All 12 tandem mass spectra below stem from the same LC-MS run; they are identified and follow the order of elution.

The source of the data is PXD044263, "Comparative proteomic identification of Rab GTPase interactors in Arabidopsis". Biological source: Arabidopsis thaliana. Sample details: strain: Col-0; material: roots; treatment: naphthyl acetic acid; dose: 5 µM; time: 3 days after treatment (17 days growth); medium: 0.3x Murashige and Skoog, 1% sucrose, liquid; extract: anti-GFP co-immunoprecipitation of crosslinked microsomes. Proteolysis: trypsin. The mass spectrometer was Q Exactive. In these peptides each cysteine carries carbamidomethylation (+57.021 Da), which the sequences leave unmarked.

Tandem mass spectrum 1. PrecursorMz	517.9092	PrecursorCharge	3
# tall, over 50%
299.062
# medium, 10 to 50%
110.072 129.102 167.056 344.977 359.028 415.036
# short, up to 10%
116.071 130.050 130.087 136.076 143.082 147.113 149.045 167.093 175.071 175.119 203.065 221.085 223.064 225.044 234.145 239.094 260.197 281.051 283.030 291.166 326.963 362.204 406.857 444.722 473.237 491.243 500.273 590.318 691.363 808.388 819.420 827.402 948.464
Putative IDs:
* DSGDTKEQTVEAGSK - probable
Fragment matches: 129.102 is y_1-H2O, 130.087 is y_1-NH3, 147.113 is y_1, 175.071 is a_2, 203.065 is b_2, 234.145 is y_2, 291.166 is y_3, 362.204 is y_4, 473.237 is y_5-H2O, 491.243 is y_5, 590.318 is y_6, 691.363 is y_7, 819.420 is y_8, 948.464 is y_9

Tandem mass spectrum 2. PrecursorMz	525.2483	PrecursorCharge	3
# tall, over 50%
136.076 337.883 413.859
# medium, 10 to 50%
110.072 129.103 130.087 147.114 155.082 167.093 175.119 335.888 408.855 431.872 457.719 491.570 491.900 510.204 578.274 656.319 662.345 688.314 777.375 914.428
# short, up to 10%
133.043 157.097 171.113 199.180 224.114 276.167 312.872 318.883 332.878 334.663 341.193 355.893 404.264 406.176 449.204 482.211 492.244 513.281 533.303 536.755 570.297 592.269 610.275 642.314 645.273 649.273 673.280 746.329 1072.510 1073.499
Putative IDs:
* TPGVM(+15.99)GTHDEETRK - secure
Fragment matches: 110.072 is imm H, 129.103 is y_1-H2O, 130.087 is y_1-NH3, 147.114 is y_1, 171.113 is a_2, 404.264 is y_3, 449.204 is y_7-NH3++, 457.719 is y_7++, 533.303 is y_4, 536.755 is y_9++, 578.274 is y_10-CH4SO++, 610.275 is y_10++, 656.319 is y_12-CH4SO++, 662.345 is y_5, 688.314 is y_12++, 777.375 is y_6, 914.428 is y_7, 1072.510 is y_9

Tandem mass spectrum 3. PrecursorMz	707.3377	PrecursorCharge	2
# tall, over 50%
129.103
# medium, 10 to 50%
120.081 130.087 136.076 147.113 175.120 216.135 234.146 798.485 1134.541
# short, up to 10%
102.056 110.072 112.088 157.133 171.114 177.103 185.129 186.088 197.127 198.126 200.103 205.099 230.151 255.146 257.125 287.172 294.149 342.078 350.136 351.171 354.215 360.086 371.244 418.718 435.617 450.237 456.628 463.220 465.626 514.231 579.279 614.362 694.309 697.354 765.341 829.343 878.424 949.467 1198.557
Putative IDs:
* SKGQALADEYGM(+15.99)K - secure
Fragment matches: 102.056 is imm E, 129.103 is y_1-H2O, 130.087 is y_1-NH3, 136.076 is imm Y, 147.113 is y_1, 198.126 is b_2-H2O, 216.135 is b_2, 230.151 is y_2-CH4SO, 255.146 is b_3-H2O, 287.172 is y_3-CH4SO, 294.149 is y_2, 351.171 is y_3, 450.237 is y_4-CH4SO, 514.231 is y_4, 579.279 is y_5-CH4SO, 694.309 is y_6-CH4SO, 765.341 is y_7-CH4SO, 829.343 is y_7, 878.424 is y_8-CH4SO, 949.467 is y_9-CH4SO, 1134.541 is y_11-CH4SO

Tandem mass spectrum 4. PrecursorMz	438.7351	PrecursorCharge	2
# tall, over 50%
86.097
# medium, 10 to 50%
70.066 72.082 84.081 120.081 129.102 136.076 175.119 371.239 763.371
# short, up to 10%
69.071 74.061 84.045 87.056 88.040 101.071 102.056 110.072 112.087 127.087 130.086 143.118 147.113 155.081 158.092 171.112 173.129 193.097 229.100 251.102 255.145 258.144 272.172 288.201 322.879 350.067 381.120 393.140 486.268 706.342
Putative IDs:
* IGGYDVPR - probable
Fragment matches: 70.066 is imm P, 72.082 is imm V, 86.097 is imm L/I, 88.040 is imm D, 112.087 is imm R-NH3, 136.076 is imm Y, 143.118 is a_2, 158.092 is y_1-NH3, 171.112 is b_2, 175.119 is y_1, 255.145 is y_2-NH3, 272.172 is y_2, 371.239 is y_3, 393.140 is internal GGYD, 486.268 is y_4, 763.371 is y_7

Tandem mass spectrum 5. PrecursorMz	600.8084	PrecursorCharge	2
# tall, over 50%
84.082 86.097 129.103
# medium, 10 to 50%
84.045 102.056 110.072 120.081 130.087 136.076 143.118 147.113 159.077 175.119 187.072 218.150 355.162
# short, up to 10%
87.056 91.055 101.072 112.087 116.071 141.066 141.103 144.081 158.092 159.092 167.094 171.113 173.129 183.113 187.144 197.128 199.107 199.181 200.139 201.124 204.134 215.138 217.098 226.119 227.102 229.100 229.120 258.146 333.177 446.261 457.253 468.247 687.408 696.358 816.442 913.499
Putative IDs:
* GETPEQILDAK - secure
Fragment matches: 84.045 is imm E-H2O, 84.082 is imm K-NH3, 86.097 is imm L/I, 101.072 is imm Q, 102.056 is imm E, 129.103 is y_1-H2O, 130.087 is y_1-NH3, 147.113 is y_1, 159.077 is a_2, 187.072 is b_2, 200.139 is y_2-H2O, 201.124 is y_2-NH3, 218.150 is y_2, 333.177 is y_3, 355.162 is internal PEQ, 446.261 is y_4, 457.253 is y_8++, 468.247 is internal PEQI, 687.408 is y_6, 696.358 is internal PEQILD, 816.442 is y_7, 913.499 is y_8

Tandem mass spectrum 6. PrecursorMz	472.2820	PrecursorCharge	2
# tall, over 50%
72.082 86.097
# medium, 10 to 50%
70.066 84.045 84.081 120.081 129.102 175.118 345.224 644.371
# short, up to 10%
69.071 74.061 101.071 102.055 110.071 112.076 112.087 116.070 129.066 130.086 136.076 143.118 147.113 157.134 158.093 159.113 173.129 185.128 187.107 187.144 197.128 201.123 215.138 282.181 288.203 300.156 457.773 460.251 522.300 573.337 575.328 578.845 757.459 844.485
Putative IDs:
* VSIALDVAR - secure
Fragment matches: 72.082 is imm V, 86.097 is imm L/I, 112.087 is imm R-NH3, 157.134 is internal IA-CO, 158.093 is y_1-NH3, 159.113 is a_2, 173.129 is internal SI-CO, 175.118 is y_1, 185.128 is internal IA, 187.107 is b_2, 201.123 is internal SI, 282.181 is b_3-H2O, 300.156 is internal ALD, 345.224 is y_3, 460.251 is y_4, 573.337 is y_5, 644.371 is y_6, 757.459 is y_7, 844.485 is y_8

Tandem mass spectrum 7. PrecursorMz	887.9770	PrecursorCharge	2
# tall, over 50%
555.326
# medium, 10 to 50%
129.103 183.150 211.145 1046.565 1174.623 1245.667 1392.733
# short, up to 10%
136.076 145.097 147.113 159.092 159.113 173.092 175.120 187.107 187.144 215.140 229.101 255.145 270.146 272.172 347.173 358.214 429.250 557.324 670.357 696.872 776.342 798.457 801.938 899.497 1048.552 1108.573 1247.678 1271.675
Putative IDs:
* TAPIFAQFTKDPSVPR - secure
Fragment matches: 145.097 is a_2, 159.113 is internal SV-CO, 173.092 is b_2, 175.120 is y_1, 183.150 is internal PI-CO, 187.107 is internal SV, 211.145 is internal PI, 255.145 is y_2-NH3, 270.146 is b_3, 272.172 is y_2, 347.173 is internal FAQ, 358.214 is internal PIF, 429.250 is internal APIF, 555.326 is y_5, 670.357 is y_6, 696.872 is y_12++, 798.457 is y_7, 801.938 is y_14++, 899.497 is y_8, 1046.565 is y_9, 1174.623 is y_10, 1245.667 is y_11, 1392.733 is y_12

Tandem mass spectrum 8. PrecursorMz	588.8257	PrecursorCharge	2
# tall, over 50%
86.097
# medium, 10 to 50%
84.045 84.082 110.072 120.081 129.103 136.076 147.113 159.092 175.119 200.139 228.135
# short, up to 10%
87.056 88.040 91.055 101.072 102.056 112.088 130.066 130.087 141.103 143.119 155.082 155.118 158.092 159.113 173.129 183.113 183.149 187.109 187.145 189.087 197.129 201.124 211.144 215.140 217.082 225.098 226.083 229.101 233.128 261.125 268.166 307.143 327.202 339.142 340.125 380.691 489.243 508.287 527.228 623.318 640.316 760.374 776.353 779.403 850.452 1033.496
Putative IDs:
* NLVPLLGYCK - secure
Fragment matches: 84.082 is imm K-NH3, 86.097 is imm L/I, 87.056 is a_1, 129.103 is y_1-H2O, 130.087 is y_1-NH3, 136.076 is imm Y, 147.113 is y_1, 183.149 is internal PL-CO, 197.129 is internal VP, 200.139 is a_2, 211.144 is internal PL, 228.135 is b_2, 307.143 is y_2, 327.202 is b_3, 527.228 is y_4, 640.316 is y_5, 850.452 is y_7

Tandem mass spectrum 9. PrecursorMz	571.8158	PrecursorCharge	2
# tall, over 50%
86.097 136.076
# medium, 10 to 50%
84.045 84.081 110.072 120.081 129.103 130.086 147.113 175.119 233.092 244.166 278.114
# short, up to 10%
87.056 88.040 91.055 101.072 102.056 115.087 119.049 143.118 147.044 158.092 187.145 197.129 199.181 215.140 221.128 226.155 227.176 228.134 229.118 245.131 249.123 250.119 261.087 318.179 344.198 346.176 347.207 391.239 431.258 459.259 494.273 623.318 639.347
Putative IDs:
* YNLITFFPK - secure
Fragment matches: 84.081 is imm K-NH3, 86.097 is imm L/I, 87.056 is imm N, 120.081 is imm F, 129.103 is y_1-H2O, 130.086 is y_1-NH3, 136.076 is imm Y, 147.113 is y_1, 187.145 is internal IT-CO, 197.129 is internal IT-H2O, 199.181 is internal LI-CO, 215.140 is internal IT, 221.128 is internal TF-CO, 226.155 is y_2-H2O, 227.176 is internal LI, 228.134 is internal NL, 244.166 is y_2, 249.123 is internal TF, 250.119 is a_2, 261.087 is b_2-NH3, 278.114 is b_2, 639.347 is y_5

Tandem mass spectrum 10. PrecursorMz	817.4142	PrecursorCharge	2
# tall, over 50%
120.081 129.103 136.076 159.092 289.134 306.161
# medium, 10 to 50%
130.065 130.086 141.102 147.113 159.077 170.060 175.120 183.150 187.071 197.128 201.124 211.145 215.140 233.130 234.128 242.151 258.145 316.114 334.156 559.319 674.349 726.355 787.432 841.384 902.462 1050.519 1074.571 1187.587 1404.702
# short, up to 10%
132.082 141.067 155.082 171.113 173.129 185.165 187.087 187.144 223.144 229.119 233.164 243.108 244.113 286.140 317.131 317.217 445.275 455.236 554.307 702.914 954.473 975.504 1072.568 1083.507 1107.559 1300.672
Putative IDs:
* WFIDGLDLDNQGLK - secure
Fragment matches: 120.081 is imm F, 129.103 is y_1-H2O, 130.086 is y_1-NH3, 147.113 is y_1, 159.092 is imm W, 286.140 is internal IDG, 306.161 is a_2, 317.217 is y_3, 334.156 is b_2, 445.275 is y_4, 559.319 is y_5, 674.349 is y_6, 787.432 is y_7, 902.462 is y_8, 1072.568 is y_10, 1187.587 is y_11, 1300.672 is y_12

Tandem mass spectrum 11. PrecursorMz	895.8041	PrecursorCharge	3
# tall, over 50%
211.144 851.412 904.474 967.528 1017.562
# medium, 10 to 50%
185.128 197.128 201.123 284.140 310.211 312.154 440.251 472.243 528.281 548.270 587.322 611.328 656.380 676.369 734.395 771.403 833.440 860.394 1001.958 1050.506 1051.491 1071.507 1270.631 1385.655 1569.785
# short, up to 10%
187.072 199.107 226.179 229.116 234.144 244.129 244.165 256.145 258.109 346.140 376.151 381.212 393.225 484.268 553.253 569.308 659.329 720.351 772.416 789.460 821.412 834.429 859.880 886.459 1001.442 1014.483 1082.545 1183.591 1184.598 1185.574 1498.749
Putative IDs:
* DLKDTFLALVALDSTDPVDKFFSK - secure
Fragment matches: 185.128 is internal LA, 197.128 is internal PV, 201.123 is a_2, 229.116 is b_2, 234.144 is y_2, 244.129 is internal KD, 312.154 is internal DPV, 381.212 is y_3, 440.251 is internal PVDK, 472.243 is b_4, 484.268 is y_8++, 528.281 is y_4, 587.322 is internal PVDKF, 656.380 is y_5, 720.351 is b_6, 771.403 is y_6, 833.440 is b_7, 886.459 is b_8-H2O, 904.474 is b_8, 967.528 is y_8, 1017.562 is b_9, 1082.545 is y_9, 1183.591 is y_10, 1270.631 is y_11, 1385.655 is y_12, 1498.749 is y_13, 1569.785 is y_14

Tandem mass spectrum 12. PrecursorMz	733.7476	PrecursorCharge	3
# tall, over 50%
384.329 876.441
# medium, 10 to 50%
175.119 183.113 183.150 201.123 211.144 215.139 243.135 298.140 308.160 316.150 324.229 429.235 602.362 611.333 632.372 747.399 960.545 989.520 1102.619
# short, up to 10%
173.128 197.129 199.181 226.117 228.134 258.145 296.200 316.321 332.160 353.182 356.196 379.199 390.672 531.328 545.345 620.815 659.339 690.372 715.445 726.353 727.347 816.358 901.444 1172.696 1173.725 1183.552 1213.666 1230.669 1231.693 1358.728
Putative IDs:
* DSLILSIVQQLIEDSATVVR - secure
Fragment matches: 173.128 is internal SL-CO, 175.119 is y_1, 183.113 is internal SL-H2O, 201.123 is internal SL, 215.139 is internal IE-CO, 228.134 is internal VQ, 243.135 is internal IE, 298.140 is b_3-H2O, 316.150 is b_3, 356.196 is internal VQQ, 429.235 is b_4, 545.345 is y_5, 632.372 is y_6, 747.399 is y_7, 876.441 is y_8, 989.520 is y_9, 1102.619 is y_10, 1230.669 is y_11, 1358.728 is y_12